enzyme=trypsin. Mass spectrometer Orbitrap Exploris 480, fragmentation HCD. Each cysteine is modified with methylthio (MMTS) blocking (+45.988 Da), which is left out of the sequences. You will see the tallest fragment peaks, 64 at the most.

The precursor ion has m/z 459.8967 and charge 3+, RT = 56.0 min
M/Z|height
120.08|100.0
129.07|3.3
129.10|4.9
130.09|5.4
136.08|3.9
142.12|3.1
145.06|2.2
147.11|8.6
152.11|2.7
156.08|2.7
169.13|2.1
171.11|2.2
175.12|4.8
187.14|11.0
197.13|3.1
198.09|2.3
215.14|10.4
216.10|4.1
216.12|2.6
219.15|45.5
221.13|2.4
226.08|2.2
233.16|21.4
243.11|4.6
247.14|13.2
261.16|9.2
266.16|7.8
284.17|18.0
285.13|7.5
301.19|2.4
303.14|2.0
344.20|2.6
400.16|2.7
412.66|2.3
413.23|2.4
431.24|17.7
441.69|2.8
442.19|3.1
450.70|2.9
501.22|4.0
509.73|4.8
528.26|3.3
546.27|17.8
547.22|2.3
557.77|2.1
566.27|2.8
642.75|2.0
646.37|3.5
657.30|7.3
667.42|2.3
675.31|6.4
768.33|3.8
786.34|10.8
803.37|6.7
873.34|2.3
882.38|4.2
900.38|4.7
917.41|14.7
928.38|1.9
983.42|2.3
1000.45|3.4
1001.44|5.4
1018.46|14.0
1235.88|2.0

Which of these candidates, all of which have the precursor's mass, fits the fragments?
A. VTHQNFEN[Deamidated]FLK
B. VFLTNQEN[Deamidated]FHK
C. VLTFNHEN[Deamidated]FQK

Best fit: B

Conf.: 99%
Fragment ions:
120.08 → imm. F
129.10 → y1-H2O
130.09 → y1-NH3
147.11 → y1
187.14 → internal LT-CO
197.13 → internal LT-H2O
198.09 → internal TN-H2O
215.14 → internal LT
216.10 → internal TN
216.12 → y3^2
219.15 → a2
233.16 → internal FL-CO
243.11 → internal NQ
247.14 → b2
261.16 → internal FL
266.16 → y2-H2O
284.17 → y2
285.13 → internal FH
400.16 → internal N[Deamidated]FH
413.23 → y3-H2O
431.24 → y3
450.70 → y7-NH3^2
501.22 → y8-NH3^2
509.73 → y8^2
528.26 → y4-H2O
546.27 → y4
557.77 → y9-NH3^2
566.27 → y9^2
657.30 → y5-H2O
675.31 → y5
786.34 → y6-NH3
803.37 → y6
900.38 → y7-NH3
917.41 → y7
1000.45 → y8-H2O
1001.44 → y8-NH3
1018.46 → y8